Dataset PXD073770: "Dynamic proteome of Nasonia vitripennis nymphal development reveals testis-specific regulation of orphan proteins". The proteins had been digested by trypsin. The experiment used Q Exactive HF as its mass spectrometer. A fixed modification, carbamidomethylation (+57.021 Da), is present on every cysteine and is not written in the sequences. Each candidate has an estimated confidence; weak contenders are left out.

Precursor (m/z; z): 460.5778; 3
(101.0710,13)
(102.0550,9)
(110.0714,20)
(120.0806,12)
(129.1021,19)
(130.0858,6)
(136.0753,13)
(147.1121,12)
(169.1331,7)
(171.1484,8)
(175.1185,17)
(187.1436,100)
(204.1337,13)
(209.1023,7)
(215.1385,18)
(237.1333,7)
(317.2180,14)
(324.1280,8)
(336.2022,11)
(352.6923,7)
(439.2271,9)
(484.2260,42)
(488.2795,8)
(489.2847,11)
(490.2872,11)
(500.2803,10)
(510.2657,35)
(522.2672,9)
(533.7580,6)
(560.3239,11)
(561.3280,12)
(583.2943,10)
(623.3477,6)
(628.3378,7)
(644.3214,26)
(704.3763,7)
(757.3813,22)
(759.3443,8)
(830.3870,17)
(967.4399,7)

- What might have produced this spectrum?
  {"TLVVHADPDDLGK": "99%"}

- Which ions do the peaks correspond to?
  110.0714 (imm(H)) | 129.1021 (y1-H2O) | 130.0858 (y1-NH3) | 147.1121 (y1) | 187.1436 (a2) | 204.1337 (y2) | 209.1023 (int. HA) | 215.1385 (b2) | 237.1333 (int. VH) | 317.2180 (y3) | 324.1280 (int. HAD) | 336.2022 (int. VVH) | 484.2260 (y9²⁺) | 533.7580 (y10²⁺) | 583.2943 (y11²⁺) | 644.3214 (y6) | 759.3443 (y7) | 830.3870 (y8) | 967.4399 (y9)

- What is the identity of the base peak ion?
  m/z 187.1436 = a2; the first 2 residues (TL), charge 1+, minus CO.